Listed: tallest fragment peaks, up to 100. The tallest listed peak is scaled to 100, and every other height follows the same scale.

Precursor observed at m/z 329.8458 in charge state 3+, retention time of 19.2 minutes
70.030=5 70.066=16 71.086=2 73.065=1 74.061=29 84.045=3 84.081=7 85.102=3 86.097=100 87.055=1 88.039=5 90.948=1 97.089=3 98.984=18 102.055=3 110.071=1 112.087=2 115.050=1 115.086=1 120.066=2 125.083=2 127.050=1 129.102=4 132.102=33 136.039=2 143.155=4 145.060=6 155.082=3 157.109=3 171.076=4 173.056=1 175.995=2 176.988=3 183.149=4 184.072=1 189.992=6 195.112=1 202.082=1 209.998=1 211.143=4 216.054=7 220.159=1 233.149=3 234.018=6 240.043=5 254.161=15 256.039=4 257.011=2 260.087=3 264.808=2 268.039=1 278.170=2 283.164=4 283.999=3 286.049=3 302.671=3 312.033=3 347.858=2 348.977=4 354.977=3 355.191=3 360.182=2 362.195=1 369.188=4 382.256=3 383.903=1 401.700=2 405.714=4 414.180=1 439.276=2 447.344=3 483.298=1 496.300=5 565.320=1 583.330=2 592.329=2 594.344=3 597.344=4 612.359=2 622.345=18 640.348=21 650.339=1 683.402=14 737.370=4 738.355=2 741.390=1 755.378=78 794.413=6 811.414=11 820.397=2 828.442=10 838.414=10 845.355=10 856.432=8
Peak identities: 132.102 [y1]; 233.149 [y2]; 254.161 [b2]; 382.256 [b3]; 439.276 [b4]; 496.300 [b5]; 583.330 [b6]; 640.348 [b7]; 755.378 [b8]; 856.432 [b9]; 565.320 [b6-H2O]; 283.164 [b6-H2O++]; 622.345 [b7-H2O]; 737.370 [b8-H2O]; 738.355 [b8-NH3]; 369.188 [b8-H2O++]; 838.414 [b9-H2O]; 612.359 [a7]; 87.055 [internal-GG-CO]; 115.050 [internal-GG]; 127.050 [internal-GS-H2O]; 145.060 [internal-GS]; 173.056 [internal-GD]; 184.072 [internal-GGS-H2O]; 202.082 [internal-GGS]; 260.087 [internal-SGD]; 70.066 [imm. P]; 74.061 [imm. T]; 84.081 [imm. K-NH3]; 86.097 [imm. L/I]; 88.039 [imm. D]; 112.087 [imm. R-NH3]
Suggested sequence: RPKGGSGDTL - almost certain, 99%
Mass error: +1.1 ppm
Explained intensity: 64%
Cleavages seen: 8 of 9
From protein: E3 ubiquitin-protein ligase TRIM11 (TRIM11, Q96F44)
Residues: 456-465
Neutral mass: 986.516 Da

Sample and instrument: Sample organism: Homo sapiens. Recorded for this sample: extract: MHC class I immunoprecipitated peptides. Proteolytic digestion was not part of the sample preparation. Tandem mass spectra were obtained on orbitrap.